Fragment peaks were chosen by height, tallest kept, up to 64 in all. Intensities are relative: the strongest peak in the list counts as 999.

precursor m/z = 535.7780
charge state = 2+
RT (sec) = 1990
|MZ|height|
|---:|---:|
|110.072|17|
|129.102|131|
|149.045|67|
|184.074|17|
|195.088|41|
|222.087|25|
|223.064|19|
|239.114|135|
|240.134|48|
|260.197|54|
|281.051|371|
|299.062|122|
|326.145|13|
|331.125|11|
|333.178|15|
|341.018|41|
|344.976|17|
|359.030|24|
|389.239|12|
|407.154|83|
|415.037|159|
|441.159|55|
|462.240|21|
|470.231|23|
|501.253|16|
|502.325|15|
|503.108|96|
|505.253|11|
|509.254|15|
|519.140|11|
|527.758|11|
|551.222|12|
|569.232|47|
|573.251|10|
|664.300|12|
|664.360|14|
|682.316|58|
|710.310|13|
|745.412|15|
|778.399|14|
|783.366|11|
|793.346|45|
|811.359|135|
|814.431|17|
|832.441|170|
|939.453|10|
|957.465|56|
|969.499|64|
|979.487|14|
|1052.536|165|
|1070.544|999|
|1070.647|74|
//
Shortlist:
1. THSQDIEKL, probability 99%
Modified residues: none
Chemical formula: C45H75N13O17
Calculated monoisotopic mass: 1069.5404 Da
Precursor error: +1.0 ppm
Share of listed intensity explained: 51%
Backbone bonds with an ion: 7 of 8
From protein: Tyrosine-protein kinase Fes/Fps (FES, P07332)
Measured neutral mass: 1069.541 Da
What each peak is: 260.197: y2 | 389.239: y3 | 502.325: y4 | 745.412: y6 | 832.441: y7 | 969.499: y8 | 239.114: b2 | 326.145: b3 | 569.232: b5 | 682.316: b6 | 811.359: b7 | 939.453: b8 | 470.231: b8 2+ | 814.431: y7-H2O | 551.222: b5-H2O | 664.300: b6-H2O | 793.346: b7-H2O | 783.366: a7 | 1070.544: parent | 331.125: int SQD | 110.072: immonium H

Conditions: Source species: Homo sapiens. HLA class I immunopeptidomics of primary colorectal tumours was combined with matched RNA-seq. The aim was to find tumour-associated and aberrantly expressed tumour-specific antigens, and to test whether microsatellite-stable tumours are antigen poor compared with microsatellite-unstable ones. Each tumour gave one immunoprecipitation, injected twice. Sample details: material: primary tumor tissue (colon); clinical group: colorectal adenocarcinoma; extract: HLA class I peptides (W6/32 immunoprecipitation). Which protease was used? None; the peptides were measured undigested. Mass spectrometer used: Orbitrap Ascend.